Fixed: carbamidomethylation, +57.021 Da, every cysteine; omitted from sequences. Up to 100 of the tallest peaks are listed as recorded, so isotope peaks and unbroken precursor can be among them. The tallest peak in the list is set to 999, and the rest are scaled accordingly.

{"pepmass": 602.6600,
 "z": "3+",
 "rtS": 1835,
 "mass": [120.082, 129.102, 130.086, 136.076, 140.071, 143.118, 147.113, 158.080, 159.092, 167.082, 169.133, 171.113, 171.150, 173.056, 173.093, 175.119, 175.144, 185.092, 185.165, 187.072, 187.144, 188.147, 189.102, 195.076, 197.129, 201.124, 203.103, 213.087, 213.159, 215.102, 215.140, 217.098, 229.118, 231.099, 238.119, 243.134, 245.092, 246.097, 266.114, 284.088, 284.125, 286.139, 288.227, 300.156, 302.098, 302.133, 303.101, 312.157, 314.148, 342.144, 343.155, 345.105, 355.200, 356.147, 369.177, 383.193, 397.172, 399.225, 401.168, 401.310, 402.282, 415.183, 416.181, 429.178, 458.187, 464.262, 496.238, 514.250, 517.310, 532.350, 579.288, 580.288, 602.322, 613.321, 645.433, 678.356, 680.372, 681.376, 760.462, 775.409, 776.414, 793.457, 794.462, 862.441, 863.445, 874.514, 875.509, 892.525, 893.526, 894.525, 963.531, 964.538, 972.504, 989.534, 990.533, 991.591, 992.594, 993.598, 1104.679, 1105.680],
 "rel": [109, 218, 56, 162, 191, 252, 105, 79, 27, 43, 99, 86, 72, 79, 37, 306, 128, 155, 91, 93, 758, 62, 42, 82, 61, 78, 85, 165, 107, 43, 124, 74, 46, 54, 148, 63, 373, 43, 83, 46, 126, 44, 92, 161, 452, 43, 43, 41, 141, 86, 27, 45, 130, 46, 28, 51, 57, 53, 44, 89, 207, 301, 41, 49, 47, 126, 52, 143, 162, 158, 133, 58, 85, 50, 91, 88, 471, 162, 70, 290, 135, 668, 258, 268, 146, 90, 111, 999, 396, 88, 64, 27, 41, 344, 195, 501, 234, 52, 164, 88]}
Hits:
  ETAVDGELVVLYDVKR (99%)
Chemical formula: C80H132N20O27; Theoretical neutral mass: 1804.9571 Da; Share of listed intensity explained: 46%; Bond coverage: 10 of 15; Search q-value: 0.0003; Protein match: Inter-alpha-trypsin inhibitor heavy chain H2 (ITIH2, P19823); Organism: Homo sapiens; Measured neutral mass: 1804.958 Da; Order taken from the database: E1-T2, V4-E7, V14-K15
Fragment annotation: Y immonium = 136.076; y1 = 175.119; a2 = 203.103; b2-H2O = 213.087; b2 = 231.099; int. DGE-H2O = 284.088; b3-H2O = 284.125; int. AVD = 286.139; int. GEL = 300.156; int. DGE = 302.098; b3 = 302.133; int. DGE isotope = 303.101; b4-H2O = 383.193; int. GELV = 399.225; int. VDGE = 401.168; y3 = 402.282; int. DGEL = 415.183; y4 = 517.310; y5 = 680.372; y5 isotope = 681.376; y6 = 793.457; y6 isotope = 794.462; y7-H2O = 874.514; y7 = 892.525; y7 isotope = 893.526; y7 2nd isotope = 894.525; y8 = 991.591; y8 isotope = 992.594; y8 2nd isotope = 993.598; y9 = 1104.679; y9 isotope = 1105.680

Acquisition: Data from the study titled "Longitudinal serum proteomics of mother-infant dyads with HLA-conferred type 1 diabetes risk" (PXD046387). organism=Homo sapiens. Recorded for this sample: material: serum; clinical group: HLA-conferred type 1 diabetes risk. Enzyme: trypsin. Instrument: Q Exactive HF, HCD.